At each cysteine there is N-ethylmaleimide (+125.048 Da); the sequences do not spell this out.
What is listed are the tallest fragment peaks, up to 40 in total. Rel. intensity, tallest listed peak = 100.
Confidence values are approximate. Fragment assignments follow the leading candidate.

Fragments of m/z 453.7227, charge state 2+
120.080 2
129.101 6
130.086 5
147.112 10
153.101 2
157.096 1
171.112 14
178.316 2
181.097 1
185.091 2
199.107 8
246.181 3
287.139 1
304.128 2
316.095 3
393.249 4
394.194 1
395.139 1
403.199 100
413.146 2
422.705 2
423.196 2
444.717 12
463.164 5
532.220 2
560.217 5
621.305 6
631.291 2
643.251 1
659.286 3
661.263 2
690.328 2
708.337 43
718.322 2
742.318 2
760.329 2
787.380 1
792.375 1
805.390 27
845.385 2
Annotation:
147.112,y1
246.181,y2
393.249,y3
621.305,y4
708.337,y5
805.390,y6
403.199,y6++
199.107,b2
661.263,b5
760.329,b6
129.101,y1-H2O
130.086,y1-NH3
690.328,y5-H2O
787.380,y6-H2O
394.194,y6-H2O++
181.097,b2-H2O
643.251,b5-H2O
742.318,b6-H2O
171.112,a2
444.717,precursor-H2O++
157.096,PS-CO internal
185.091,PS internal
316.095,SC internal
395.139,PSC-H2O internal
413.146,PSC internal
463.164,SCF internal
560.217,PSCF internal
659.286,PSCFV internal
120.080,immonium F
Ranking: {"TPSCFVK": "99%"}
PTMs: only the fixed ones | Theoretical neutral mass: 905.4317 Da | Precursor error: -0.9 ppm | Intensity explained: 93% | Bond coverage: 6 of 6 | Observed mass: 905.431 Da | Order not shown by the fragments: none

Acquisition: Species listed for the study: Yarrowia lipolytica and Rhodotorula toruloides. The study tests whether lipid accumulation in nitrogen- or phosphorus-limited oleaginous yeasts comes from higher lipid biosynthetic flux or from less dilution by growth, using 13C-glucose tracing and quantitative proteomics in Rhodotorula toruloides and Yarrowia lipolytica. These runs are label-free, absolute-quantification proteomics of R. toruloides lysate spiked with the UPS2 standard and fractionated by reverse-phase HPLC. Sample conditions: strain: IFO0880; material: cells; method: label-free data-dependent acquisition, Orbitrap Fusion Lumos. Proteins were subjected to digestion with trypsin. The data were collected using HCD fragmentation.